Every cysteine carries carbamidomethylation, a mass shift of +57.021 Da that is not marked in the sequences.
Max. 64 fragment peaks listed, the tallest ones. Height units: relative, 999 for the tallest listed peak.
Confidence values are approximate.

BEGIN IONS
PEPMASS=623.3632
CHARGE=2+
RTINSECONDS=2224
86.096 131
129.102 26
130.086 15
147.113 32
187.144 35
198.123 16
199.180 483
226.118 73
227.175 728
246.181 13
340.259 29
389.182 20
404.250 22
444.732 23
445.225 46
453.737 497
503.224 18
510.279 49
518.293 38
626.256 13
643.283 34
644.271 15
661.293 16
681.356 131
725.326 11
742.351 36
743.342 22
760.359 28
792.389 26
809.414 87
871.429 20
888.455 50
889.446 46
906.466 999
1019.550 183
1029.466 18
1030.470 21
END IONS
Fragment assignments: [(147.113, "y1 +K"), (246.181, "y2 +V"), (404.250, "y4 +GT"), (518.293, "y5 +N"), (681.356, "y6 +Y"), (809.414, "y7 +Q"), (906.466, "y8 +P"), (453.737, "y8^2"), (1019.550, "y9 +I"), (510.279, "y9^2"), (227.175, "b2 +II"), (340.259, "b3 +I"), (129.102, "y1-H2O"), (130.086, "y1-NH3"), (792.389, "y7-NH3"), (888.455, "y8-H2O"), (889.446, "y8-NH3"), (444.732, "y8-H2O^2"), (445.225, "y8-NH3^2"), (199.180, "a2"), (198.123, "internal PQ-CO"), (226.118, "internal PQ"), (389.182, "internal PQY"), (503.224, "internal PQYN"), (661.293, "internal PQYNGT"), (86.096, "imm. L/I")]
Ranked matches:
#1 IIIPQYNGTVK (99%)
PTMs: none
Precursor mass error: -0.8 ppm
Share of listed intensity explained: 94%
Neutral mass: 1244.712 Da

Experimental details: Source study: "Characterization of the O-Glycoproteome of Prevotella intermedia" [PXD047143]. Species: Prevotella intermedia ATCC 25611 = DSM 20706. Experimental condition: strain: ATCC 25611. Protease used: trypsin. MS/MS acquired on Orbitrap Fusion Lumos.